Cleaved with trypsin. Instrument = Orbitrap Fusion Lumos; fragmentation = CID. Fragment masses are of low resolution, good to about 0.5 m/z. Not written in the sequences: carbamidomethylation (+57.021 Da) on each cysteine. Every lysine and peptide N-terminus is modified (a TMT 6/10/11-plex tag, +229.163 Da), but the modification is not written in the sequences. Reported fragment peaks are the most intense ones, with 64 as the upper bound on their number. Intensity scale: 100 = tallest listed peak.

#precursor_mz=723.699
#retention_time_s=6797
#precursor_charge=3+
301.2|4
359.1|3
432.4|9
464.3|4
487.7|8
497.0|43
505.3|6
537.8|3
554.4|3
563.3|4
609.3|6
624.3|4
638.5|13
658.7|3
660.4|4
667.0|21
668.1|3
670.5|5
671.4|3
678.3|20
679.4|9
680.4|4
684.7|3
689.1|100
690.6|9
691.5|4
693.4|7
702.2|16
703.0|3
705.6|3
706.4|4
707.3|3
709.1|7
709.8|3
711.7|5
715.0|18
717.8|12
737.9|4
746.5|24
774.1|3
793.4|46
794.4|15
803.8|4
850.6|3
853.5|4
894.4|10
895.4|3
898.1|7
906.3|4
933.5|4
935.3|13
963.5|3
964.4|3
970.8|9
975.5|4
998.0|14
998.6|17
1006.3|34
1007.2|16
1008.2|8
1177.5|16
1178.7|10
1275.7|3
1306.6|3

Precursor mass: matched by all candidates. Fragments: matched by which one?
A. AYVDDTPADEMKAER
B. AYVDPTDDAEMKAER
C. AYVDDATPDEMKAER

A fits best. Counting the matched b and y ions gives 21 for A, 16 for B and 18 for C.

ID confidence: very high, 99%
Annotation: 301.2 [b1+], 432.4 [y5++], 464.3 [b2+], 554.4 [y7++], 563.3 [b3+], 638.5 [y9++], 660.4 [b4-H2O+], 678.3 [b4+], 679.4 [b4+ isotope], 689.1 [y10++], 717.8 [p-H2O+++], 746.5 [y11++], 793.4 [b5+], 794.4 [b5+ isotope], 803.8 [y12++], 853.5 [y13++], 894.4 [b6+], 895.4 [b6+ isotope], 898.1 [b12++], 933.5 [b13++], 935.3 [y14++], 975.5 [y6-NH3+], 998.0 [b14++], 1177.5 [b9+], 1275.7 [y9+], 1306.6 [b10+]